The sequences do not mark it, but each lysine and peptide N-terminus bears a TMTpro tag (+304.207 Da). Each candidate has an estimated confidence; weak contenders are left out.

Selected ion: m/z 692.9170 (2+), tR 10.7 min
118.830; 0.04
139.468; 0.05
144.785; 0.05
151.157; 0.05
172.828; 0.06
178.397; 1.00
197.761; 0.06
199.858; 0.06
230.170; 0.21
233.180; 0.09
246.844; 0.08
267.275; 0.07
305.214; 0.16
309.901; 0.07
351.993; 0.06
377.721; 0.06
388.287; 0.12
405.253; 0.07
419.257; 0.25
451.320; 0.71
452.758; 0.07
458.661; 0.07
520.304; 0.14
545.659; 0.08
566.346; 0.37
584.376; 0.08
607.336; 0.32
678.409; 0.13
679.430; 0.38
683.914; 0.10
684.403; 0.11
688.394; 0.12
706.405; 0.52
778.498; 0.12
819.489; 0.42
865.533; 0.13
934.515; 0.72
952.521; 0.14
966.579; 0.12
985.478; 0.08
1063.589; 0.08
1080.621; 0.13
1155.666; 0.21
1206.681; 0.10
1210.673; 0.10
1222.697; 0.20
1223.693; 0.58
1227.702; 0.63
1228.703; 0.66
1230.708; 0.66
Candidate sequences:
1. NTSVIDK [0.99]
Monoisotopic mass: 1383.8219 Da
Error: -1.8 ppm
Cleavages seen: 6 of 6
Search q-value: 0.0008
Protein match: ATP synthase subunit d, mitochondrial (ATP7, P30902)
Taxon: Saccharomyces cerevisiae
Stretches of unproven order: none
Annotated peaks:
mz,ion
305.214,intact tag
419.257,b1+
451.320,y1+
520.304,b2+
566.346,y2+
607.336,b3+
678.409,a4+
679.430,y3+
683.914,precursor-H2O++
684.403,precursor-NH3++
688.394,b4-H2O+
706.405,b4+
778.498,y4+
819.489,b5+
865.533,y5+
934.515,b6+
966.579,y6+

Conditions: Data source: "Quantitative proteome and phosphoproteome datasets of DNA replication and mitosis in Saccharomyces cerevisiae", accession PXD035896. This one is from Saccharomyces cerevisiae. Cells harvested by centrifugation, rinsed with 20% TCA, digested, TMT-labelled and multiplexed; proteome and phosphopeptide-enriched fractions analysed on Orbitrap Fusion Lumos and Orbitrap Eclipse. Sample details: strain: W303; material: cells; genotype: wild type; medium: YEPD (yeast extract, peptone, glucose); method: TMT isobaric labelling. Proteins were proteolysed with trypsin. The experiment used HCD for fragmentation.